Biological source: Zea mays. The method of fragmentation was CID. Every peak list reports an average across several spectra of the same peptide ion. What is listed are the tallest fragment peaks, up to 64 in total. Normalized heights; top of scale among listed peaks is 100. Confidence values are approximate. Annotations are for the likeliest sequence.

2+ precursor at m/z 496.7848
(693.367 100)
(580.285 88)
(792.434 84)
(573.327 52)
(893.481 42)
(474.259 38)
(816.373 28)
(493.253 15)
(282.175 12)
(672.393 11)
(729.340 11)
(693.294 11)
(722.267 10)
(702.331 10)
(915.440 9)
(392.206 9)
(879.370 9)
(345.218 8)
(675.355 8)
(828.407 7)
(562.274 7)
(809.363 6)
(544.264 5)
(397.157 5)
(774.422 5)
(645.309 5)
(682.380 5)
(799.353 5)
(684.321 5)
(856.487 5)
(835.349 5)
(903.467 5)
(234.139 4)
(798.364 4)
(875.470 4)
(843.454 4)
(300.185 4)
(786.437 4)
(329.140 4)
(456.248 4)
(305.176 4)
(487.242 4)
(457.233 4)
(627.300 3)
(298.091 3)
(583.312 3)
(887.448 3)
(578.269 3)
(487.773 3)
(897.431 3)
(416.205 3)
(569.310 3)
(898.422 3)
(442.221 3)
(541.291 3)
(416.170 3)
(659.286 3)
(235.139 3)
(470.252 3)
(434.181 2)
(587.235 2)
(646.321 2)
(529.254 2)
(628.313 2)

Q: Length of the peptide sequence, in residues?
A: 10 residues long.

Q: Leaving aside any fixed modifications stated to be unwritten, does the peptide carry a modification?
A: No, none to report.

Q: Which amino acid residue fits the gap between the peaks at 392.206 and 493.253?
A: gap=101.047; residue=threonine (T); residue mass=101.048

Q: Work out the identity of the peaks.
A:
y2: 234.139
y3: 305.176
y4: 392.206
y5: 493.253
y6: 580.285
y7: 693.367
y8: 792.434
y9: 893.481
b3: 300.185
y6-18: 562.274
y7-18: 675.355
y8-18: 774.422
y9-18: 875.470
b3-18: 282.175
precursor-18(2+): 487.773

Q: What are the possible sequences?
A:
1) VTVISTSASK (99%)

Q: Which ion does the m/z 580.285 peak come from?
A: The annotation at m/z 580.285 is y6, which stands for the last 6 residues (STSASK), charge 1+.

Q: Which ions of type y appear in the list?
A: y2, y3, y4, y5, y6, y7, y8 and y9.